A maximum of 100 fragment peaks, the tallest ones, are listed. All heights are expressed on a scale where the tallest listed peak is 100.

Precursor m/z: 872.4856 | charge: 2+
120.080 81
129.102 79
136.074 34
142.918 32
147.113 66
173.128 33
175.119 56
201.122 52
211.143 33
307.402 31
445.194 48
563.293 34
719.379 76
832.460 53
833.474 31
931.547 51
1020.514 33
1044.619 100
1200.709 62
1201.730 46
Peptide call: SLEDVGVLVIPQATFR
Certainty: 99%
Next best: none close
Modified residues: none | Elemental formula: C79H130N20O24 | Calculated monoisotopic mass: 1742.9567 Da | Matched intensity: 62% | Measured neutral mass: 1742.957 Da
Peaks accounted for: y(1)+ at 175.119, y(6)+ at 719.379, y(7)+ at 832.460, y(8)+ at 931.547, y(9)+ at 1044.619, y(11)+ at 1200.709, b(2)+ at 201.122, b(4)+ at 445.194, a(2)+ at 173.128, internal-IP at 211.143, immonium F at 120.080

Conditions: The sample originates from Arabidopsis thaliana. Proteolysis was carried out with trypsin. The measurements used Orbitrap Exploris 480 as the mass spectrometer and HCD for fragmentation.